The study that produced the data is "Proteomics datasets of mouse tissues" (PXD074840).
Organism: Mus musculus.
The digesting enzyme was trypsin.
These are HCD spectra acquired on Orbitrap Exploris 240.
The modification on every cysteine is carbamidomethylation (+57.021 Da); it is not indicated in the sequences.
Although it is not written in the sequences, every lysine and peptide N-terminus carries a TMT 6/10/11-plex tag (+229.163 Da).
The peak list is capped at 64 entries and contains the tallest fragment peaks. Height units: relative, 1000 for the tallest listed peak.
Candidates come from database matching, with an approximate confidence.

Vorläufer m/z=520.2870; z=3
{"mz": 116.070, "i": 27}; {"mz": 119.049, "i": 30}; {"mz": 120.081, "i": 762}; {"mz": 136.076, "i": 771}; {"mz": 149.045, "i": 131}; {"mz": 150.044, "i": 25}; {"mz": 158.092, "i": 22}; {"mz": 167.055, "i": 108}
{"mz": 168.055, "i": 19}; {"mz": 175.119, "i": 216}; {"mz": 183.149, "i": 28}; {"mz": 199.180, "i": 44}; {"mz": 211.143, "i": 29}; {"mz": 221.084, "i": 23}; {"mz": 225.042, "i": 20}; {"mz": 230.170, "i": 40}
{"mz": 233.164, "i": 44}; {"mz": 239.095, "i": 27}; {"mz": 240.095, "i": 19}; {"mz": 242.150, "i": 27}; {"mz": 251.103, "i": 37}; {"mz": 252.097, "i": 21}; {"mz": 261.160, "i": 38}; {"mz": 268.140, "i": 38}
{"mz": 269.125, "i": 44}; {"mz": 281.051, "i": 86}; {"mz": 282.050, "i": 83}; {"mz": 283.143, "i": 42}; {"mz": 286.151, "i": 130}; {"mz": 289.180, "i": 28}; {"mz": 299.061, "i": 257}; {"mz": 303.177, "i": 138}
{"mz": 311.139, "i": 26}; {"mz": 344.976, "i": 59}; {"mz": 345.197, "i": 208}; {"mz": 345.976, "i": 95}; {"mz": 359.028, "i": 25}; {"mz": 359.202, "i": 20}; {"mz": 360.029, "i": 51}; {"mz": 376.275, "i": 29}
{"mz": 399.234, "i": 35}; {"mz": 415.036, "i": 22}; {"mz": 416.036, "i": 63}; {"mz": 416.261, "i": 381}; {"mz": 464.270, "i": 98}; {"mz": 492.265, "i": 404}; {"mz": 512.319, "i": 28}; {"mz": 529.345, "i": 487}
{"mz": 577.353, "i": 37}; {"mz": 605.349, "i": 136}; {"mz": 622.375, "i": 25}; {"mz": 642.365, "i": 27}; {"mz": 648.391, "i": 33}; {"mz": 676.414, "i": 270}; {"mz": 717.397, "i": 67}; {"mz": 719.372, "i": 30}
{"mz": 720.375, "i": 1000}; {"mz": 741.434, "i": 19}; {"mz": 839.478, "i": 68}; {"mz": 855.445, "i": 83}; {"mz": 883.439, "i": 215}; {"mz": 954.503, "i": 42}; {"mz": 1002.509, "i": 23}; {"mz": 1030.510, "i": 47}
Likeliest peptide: DFIDYFLIQR
Certainty: very high
Molecular formula: C72[13C]4H112N15[15N]O19
Calculated mass: 1557.8394 Da
Precursor mass error: -0.2 ppm
Explained intensity: 77%
Backbone bonds with an ion: 9 of 9
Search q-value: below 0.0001
Residues the ladder does not order: none
Marked peaks:
120.081: imm. F
136.076: imm. Y
158.092: y1-NH3
175.119: y1
230.170: whole tag
233.164: internal FI-CO
242.150: internal IQ
261.160: internal FI
283.143: internal YF-CO
286.151: y2-NH3
303.177: y2
311.139: internal YF
345.197: b1
399.234: y3-NH3
416.261: y3
464.270: a2
492.265: b2
512.319: y4-NH3
529.345: y4
577.353: a3
605.349: b3
676.414: y5
720.375: b4
839.478: y6
855.445: a5
883.439: b5
954.503: y7
1002.509: a6
1030.510: b6